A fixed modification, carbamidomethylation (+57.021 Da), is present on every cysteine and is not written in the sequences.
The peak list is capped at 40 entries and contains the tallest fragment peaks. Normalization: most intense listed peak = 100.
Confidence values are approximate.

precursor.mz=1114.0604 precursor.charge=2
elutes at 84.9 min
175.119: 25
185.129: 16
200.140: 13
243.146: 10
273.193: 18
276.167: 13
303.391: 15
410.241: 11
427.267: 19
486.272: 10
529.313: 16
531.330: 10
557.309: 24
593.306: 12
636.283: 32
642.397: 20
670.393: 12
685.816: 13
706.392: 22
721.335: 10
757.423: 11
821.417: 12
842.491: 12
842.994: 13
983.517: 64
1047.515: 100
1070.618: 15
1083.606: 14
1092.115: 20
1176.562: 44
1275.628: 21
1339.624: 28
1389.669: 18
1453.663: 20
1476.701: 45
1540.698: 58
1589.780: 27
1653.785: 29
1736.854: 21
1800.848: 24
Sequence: LAAK[+43.0058]FLSNYEPEDIM[+15.9949]AVTR, 90%
Modifications: carbamylation on K4 and oxidation on M15 | Calculated mass: 2226.0991 Da | Precursor mass error: +3.2 ppm | Bonds covered: 13 of 18 | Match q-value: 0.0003 | Protein: Small ribosomal subunit protein uS2 (rps2, Q6LZG2) | Organism: Methanococcus maripaludis | Order not shown by the fragments: L1-A2, A3-K4, P11-E12, M15-V17
Marked peaks: 175.119 = y1+, 276.167 = y2+, 593.306 = y5+, 706.392 = y6+, 821.417 = y7+, 1047.515 = y9+, 1176.562 = y10+, 1339.624 = y11+, 1453.663 = y12+, 1540.698 = y13+, 1653.785 = y14+, 1800.848 = y15+, 185.129 = b2+, 427.267 = b4+, 529.313 = y5-CH4SO+, 642.397 = y6-CH4SO+, 983.517 = y9-CH4SO+, 1275.628 = y11-CH4SO+, 1476.701 = y13-CH4SO+, 1589.780 = y14-CH4SO+, 1736.854 = y15-CH4SO+, 410.241 = b4-NH3+, 557.309 = b5-NH3+, 670.393 = b6-NH3+, 757.423 = b7-NH3+, 1389.669 = b12-NH3+, 243.146 = AK[+43.0058] internal

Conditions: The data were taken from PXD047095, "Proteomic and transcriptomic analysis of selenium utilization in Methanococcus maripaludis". The sample originates from Methanococcus maripaludis. Recorded for this sample: strain: JJ (DSM 2067); genome: CP026606; material: cells; medium: McSe medium. The enzyme used for digestion was trypsin. Fragmentation was carried out by HCD, with Q Exactive as the instrument.